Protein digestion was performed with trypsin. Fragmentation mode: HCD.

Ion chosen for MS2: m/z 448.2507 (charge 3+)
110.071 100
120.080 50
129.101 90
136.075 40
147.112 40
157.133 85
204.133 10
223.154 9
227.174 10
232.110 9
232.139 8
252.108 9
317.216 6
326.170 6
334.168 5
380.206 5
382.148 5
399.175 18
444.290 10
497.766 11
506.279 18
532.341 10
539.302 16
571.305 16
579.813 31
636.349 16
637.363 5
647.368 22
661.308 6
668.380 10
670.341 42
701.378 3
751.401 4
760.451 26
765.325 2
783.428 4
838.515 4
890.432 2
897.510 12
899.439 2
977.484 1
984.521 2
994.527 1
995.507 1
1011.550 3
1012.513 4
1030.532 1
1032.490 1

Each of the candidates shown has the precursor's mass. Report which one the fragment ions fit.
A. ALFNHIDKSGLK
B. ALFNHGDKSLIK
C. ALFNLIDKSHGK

A, ALFNHIDKSGLK.

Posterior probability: 99%
Marked peaks:
110.071: H immonium
129.101: y1-H2O+
157.133: a2+
120.080: F immonium
147.112: y1+
579.813: y10++
760.451: y7+
647.368: y6+
506.279: y9++
399.175: int(FNH)
571.305: y10-NH3++
636.349: y11++
897.510: y8+
497.766: y9-NH3++
532.341: y5+
252.108: int(NH)
317.216: y3+
1011.550: y9+
994.527: y9-NH3+